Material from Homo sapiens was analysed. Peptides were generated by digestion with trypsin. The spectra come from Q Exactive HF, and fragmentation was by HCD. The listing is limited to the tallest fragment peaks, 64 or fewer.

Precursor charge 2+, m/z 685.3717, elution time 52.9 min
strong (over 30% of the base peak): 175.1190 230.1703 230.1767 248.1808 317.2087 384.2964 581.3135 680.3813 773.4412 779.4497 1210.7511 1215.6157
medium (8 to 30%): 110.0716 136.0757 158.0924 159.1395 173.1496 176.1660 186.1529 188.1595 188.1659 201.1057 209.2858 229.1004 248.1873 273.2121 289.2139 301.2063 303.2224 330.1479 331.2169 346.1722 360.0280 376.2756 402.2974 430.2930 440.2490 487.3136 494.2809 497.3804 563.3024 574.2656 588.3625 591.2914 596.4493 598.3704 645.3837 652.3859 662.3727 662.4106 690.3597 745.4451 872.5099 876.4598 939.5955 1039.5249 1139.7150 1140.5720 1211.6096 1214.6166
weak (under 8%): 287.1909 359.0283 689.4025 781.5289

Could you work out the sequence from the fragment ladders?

The precursor appears at m/z 685.3717 with charge 2+; its neutral mass is 1368.729 Da.

y-ion ladder, read starting at the C-terminus, from H2O plus a proton (19.018):
y1 175.1190: +156.1012 = R
y? 591.2914: +416.1724 = an open gap
y? 690.3597: +99.0683 = V
y? 876.4598: +186.1001 = a gap that fits S + V (order open)
y? 1039.5249: +163.0651 = Y
Step from the last y ion to MH+: 330.21 = T with the terminal +229.16

b ladder as read from the N-terminus, with a proton (1.007) as the base:
b1 331.2169: +330.2096 = T with the terminal +229.16
b2 494.2809: +163.0640 = Y
b3 581.3135: +87.0326 = S
b4 680.3813: +99.0678 = V
b5 779.4497: +99.0684 = V

These steps get as far as [TMT6plex]-TYSVV[416.1724]R, leaving the gaps open.

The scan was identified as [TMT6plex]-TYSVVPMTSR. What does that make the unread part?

PMTS accounts for the 416.1724 gap (calc. 416.173).
The peptide's calculated mass is 1368.727 Da.

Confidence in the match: almost certain
Ions assigned: Imm-Y = 136.0757, y1-17 = 158.0924, y1 = 175.1190, whole tag = 230.1703, a1 = 303.2224, internal-PMT = 330.1479, b1 = 331.2169, y3-17 = 346.1722, b2 = 494.2809, b3-18 = 563.3024, y5-17 = 574.2656, b3 = 581.3135, y5 = 591.2914, a4 = 652.3859, b4-18 = 662.3727, b4 = 680.3813, y6 = 690.3597, b5 = 779.4497, y8 = 876.4598, y9 = 1039.5249